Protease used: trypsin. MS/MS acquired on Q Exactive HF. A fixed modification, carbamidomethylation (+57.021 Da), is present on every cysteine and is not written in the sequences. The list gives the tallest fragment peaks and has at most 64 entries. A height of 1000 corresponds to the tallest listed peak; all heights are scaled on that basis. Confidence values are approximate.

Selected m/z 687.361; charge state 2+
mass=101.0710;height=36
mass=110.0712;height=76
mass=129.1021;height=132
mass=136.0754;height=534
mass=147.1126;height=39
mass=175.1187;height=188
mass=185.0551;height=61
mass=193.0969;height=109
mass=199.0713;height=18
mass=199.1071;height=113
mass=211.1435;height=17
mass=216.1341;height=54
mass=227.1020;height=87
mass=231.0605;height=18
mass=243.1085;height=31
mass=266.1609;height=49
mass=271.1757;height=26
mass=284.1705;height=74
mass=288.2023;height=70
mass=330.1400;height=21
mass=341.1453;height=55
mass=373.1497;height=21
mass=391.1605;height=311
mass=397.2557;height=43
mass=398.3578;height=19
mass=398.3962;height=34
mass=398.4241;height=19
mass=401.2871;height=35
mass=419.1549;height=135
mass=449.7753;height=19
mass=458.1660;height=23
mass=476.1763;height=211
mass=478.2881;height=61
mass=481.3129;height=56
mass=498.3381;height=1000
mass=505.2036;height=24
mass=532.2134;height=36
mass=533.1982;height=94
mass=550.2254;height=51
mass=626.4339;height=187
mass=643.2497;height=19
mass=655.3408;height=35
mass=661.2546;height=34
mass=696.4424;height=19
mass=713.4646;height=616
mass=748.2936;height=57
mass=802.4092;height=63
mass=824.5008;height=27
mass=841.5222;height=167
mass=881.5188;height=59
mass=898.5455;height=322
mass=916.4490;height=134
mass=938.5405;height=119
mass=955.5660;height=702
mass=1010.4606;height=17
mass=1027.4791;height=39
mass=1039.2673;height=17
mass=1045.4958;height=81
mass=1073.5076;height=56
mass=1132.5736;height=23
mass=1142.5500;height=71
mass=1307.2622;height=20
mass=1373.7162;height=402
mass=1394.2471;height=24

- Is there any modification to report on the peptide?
  Yes, the peptide carries cyclisation to pyroglutamate on the N-terminus.

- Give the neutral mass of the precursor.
  First m/z − 1.00728, then × 2: 1372.707 Da.

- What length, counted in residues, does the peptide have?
  The peptide is 13 residues long.

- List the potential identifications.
  1) (-17.03)-QSGYGGQSKPILR (confident, 99%)

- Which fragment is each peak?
  101.0710 immonium Q; 136.0754 immonium Y; 175.1187 y1; 199.0713 b2; 211.1435 int PI; 216.1341 int SK; 243.1085 int GGQ; 271.1757 y2-NH3; 288.2023 y2; 330.1400 int GGQS; 391.1605 a4; 401.2871 y3; 419.1549 b4; 449.7753 y8 2+; 458.1660 b5-H2O; 476.1763 b5; 478.2881 y9 2+; 481.3129 y4-NH3; 498.3381 y4; 505.2036 a6; 533.1982 b6; 626.4339 y5; 643.2497 b7-H2O; 661.2546 b7; 696.4424 y6-NH3; 713.4646 y6; 748.2936 b8; 824.5008 y7-NH3; 841.5222 y7; 881.5188 y8-NH3; 898.5455 y8; 938.5405 y9-NH3; 955.5660 y9; 1373.7162 prec
Probably mixed in: DDPENFEEIHK, charge 2, m/z 686.80; its peaks: 147.1126 y1; 231.0605 b2; 284.1705 y2; 397.2557 y3; 655.3408 y5; 802.4092 y6; 916.4490 y7; 1045.4958 y8; 1142.5500 y9